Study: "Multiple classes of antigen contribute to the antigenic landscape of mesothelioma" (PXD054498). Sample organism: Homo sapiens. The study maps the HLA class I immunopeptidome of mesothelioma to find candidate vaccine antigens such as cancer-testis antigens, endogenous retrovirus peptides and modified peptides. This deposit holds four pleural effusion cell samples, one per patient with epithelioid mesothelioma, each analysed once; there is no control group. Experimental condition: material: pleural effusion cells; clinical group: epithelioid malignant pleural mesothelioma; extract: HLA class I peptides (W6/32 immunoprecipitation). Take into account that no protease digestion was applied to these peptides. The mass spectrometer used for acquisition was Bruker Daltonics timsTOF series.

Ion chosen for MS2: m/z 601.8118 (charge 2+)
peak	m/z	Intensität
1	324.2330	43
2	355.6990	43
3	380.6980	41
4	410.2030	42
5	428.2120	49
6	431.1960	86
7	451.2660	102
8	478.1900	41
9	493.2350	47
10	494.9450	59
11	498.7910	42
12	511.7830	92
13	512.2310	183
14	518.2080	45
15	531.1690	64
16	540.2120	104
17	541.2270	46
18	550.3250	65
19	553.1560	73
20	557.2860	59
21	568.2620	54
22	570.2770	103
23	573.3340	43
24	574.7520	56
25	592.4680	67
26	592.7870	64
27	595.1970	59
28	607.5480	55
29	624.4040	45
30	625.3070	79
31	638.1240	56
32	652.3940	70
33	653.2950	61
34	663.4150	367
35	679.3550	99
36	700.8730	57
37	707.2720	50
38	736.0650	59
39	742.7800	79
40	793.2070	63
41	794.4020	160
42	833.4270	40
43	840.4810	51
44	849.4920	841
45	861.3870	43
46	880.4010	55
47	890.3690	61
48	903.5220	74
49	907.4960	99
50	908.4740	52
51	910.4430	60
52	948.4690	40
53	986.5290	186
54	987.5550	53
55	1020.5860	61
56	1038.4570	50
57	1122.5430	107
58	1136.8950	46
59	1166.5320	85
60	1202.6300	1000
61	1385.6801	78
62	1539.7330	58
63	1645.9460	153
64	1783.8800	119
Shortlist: {"SEHWLVRIY": "confident"}
Modifications: none | Calculated monoisotopic mass: 1201.6244 Da | Precursor error: -12.7 ppm | Share of listed intensity explained: 45% | Backbone bonds with an ion: 6 of 8 | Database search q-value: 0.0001 | Protein: Dolichyl-diphosphooligosaccharide--protein glycosyltransferase subunit STT3B (STT3B, Q8TCJ2) | Species: Homo sapiens | Precursor neutral mass: 1201.609 Da | Residues whose order the peaks leave open: S1-E2, I8-Y9
Labelled peaks: 451.2660 [y3 +RIY], 550.3250 [y4 +V], 663.4150 [y5 +L], 849.4920 [y6 +W], 986.5290 [y7 +H], 540.2120 [b4], 653.2950 [b5 +L], 908.4740 [b7 +VR], 625.3070 [a5], 592.7870 [prec-H2O²⁺], 1202.6300 [prec]